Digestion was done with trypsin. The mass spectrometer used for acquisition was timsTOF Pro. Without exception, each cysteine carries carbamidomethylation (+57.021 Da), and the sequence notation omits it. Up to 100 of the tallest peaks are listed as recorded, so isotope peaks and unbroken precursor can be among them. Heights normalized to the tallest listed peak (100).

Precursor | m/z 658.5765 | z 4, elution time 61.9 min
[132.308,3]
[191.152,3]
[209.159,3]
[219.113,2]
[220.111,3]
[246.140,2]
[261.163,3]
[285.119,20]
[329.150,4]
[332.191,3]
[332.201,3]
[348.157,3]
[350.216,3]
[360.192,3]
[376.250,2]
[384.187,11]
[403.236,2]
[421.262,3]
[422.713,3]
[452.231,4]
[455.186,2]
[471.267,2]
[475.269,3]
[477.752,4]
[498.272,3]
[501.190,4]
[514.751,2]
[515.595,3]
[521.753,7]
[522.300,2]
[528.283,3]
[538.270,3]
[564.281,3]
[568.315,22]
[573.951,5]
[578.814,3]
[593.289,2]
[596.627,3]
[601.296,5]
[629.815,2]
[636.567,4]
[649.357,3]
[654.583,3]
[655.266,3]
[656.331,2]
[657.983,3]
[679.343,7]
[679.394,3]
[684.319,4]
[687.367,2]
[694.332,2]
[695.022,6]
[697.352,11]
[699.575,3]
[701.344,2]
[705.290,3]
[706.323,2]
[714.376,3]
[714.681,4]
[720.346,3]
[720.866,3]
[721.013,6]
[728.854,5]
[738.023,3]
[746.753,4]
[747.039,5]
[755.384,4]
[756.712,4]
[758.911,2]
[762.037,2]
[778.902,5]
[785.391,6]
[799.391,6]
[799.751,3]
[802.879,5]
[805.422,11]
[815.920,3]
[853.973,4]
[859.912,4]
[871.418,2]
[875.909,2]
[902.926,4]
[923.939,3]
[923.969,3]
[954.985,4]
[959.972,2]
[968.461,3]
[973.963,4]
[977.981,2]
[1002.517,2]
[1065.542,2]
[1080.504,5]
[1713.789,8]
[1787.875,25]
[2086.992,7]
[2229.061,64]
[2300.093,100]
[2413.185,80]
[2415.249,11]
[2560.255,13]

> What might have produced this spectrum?
AFLAAADKDGDGKIGIDEFEALVHE
Reliability: 99%

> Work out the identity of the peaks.
285.119: y2; 384.187: y3; 568.315: y5; 697.352: y6; 422.713: y7++; 601.296: y10++; 778.902: y14++; 2086.992: y19; 2229.061: y21; 2300.093: y22; 2413.185: y23; 2560.255: y24; 219.113: b2; 332.201: b3; 403.236: b4; 452.231: b9++; 1787.875: b18; 596.627: b18+++; 679.343: y6-H2O; 977.981: y18-NH3++; 348.157: int(FEA); 350.216: int(LVH)

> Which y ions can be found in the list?
y2, y3, y5, y6, y7, y10, y14, y19, y21, y22, y23 and y24.